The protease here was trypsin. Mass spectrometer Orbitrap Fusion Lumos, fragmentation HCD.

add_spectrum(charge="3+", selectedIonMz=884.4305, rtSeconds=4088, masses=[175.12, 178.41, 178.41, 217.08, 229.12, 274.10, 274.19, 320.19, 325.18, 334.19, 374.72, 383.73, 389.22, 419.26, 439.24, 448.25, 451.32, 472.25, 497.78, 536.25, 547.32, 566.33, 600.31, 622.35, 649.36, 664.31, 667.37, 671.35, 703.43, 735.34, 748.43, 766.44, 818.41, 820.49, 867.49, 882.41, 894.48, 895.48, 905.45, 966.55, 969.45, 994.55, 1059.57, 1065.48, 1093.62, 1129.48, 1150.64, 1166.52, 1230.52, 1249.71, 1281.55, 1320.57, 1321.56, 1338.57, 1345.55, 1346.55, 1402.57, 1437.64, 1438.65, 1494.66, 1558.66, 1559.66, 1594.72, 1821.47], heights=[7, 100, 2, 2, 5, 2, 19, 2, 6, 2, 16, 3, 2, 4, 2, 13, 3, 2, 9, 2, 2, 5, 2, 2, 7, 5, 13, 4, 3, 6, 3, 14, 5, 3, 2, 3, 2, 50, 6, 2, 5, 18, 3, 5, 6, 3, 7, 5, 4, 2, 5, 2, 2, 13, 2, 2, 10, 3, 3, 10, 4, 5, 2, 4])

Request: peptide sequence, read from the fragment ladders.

Precursor at m/z 884.4305 and 3+, hence neutral mass 2650.270 Da.

The y ladder begins at 19.018 (water plus a proton) and is read from the C-terminus:
y1 175.12: +156.10 = R
y2 274.19: +99.07 = V
y3 389.22: +115.03 = D
y4 536.25: +147.03 = M(+15.99)
y5 664.31: +128.06 = Q
y6 735.34: +71.03 = A
y7 882.41: +147.07 = F
y8 969.45: +87.04 = S
y9 1129.48: +160.03 = C(+57.02)
y10 1230.52: +101.04 = T
y11 1345.55: +115.03 = D
y12 1402.57: +57.02 = G
y? 1558.66: +156.09 = a gap (could be R, or G + V, in either order)
The gap from the last y ion to the whole peptide (MH+) is 1092.62, which corresponds to a gap of unknown composition

b series, read from the N-terminus, beginning at a proton (1.007):
b1 419.26: +418.25 = N with the terminal +304.21
b2 566.33: +147.07 = F
b3 667.37: +101.04 = T
b4 766.44: +99.07 = V
b5 895.48: +129.04 = E
b6 994.55: +99.07 = V
b7 1093.62: +99.07 = V
b8 1150.64: +57.02 = G
b9 1249.71: +99.07 = V

The match is [TMTpro]-NFTVEVVGVGDTC[Carbamidomethyl]SFAQM[Oxidation]DVR (calculated mass 2650.269 Da).

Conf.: 0.99
Annotated peaks: 175.12 y1 | 217.08 DT internal | 229.12 VE internal | 274.10 GDT internal | 274.19 y2 | 389.22 y3 | 419.26 b1 | 472.25 y4-CH4SO | 536.25 y4 | 566.33 b2 | 600.31 y5-CH4SO | 649.36 b3-H2O | 664.31 y5 | 667.37 b3 | 671.35 y6-CH4SO | 735.34 y6 | 748.43 b4-H2O | 766.44 b4 | 818.41 y7-CH4SO | 867.49 a5 | 882.41 y7 | 895.48 b5 | 905.45 y8-CH4SO | 966.55 a6 | 969.45 y8 | 994.55 b6 | 1065.48 y9-CH4SO | 1093.62 b7 | 1129.48 y9 | 1150.64 b8 | 1166.52 y10-CH4SO | 1230.52 y10 | 1249.71 b9 | 1281.55 y11-CH4SO | 1338.57 y12-CH4SO | 1345.55 y11 | 1346.55 y11 iso1 | 1402.57 y12 | 1437.64 y13-CH4SO | 1438.65 y13-CH4SO iso1 | 1494.66 y14-CH4SO | 1558.66 y14 | 1559.66 y14 iso1